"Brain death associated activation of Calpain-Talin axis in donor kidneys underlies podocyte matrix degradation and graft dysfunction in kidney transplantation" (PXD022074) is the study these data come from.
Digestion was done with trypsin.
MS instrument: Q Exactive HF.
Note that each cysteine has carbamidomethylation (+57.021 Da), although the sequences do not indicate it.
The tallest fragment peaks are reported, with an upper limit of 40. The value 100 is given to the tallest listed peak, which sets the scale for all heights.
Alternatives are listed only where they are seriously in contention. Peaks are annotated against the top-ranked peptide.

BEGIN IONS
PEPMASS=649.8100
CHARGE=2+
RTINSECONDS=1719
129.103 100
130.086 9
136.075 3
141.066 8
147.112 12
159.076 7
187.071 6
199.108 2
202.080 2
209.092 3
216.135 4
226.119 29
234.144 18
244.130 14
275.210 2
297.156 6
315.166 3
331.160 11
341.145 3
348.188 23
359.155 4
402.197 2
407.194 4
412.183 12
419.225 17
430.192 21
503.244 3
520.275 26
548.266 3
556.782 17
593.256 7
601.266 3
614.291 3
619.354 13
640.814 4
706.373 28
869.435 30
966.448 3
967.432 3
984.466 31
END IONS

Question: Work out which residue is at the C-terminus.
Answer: Lysine, i.e. K.

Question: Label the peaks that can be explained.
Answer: 129.10 is y1-H2O; 984.47 is y8; 869.44 is y7; 430.19 is b4; 234.14 is y2; 147.11 is y1; 412.18 is b7 2+; 130.09 is y1-NH3; 593.26 is y10 2+; 297.16 is b3-H2O; 216.14 is y2-H2O; 640.81 is prec-H2O 2+; 967.43 is y8-NH3; 315.17 is b3; 966.45 is y8-H2O; 402.20 is a4

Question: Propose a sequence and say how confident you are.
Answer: LSNDHQQNQSK (98%)

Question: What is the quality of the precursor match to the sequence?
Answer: That is an error of +3.4 ppm, since the calculated m/z is 649.8078.

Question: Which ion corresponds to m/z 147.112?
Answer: The identity of the m/z 147.112 peak is y1: the last residue (K), charge 1+.

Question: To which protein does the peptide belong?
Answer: Histone-lysine N-methyltransferase KMT5B (KMT5B, Q4FZB7), residues 21 to 31.

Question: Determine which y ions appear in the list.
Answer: y1, y2, y7, y8 and y10.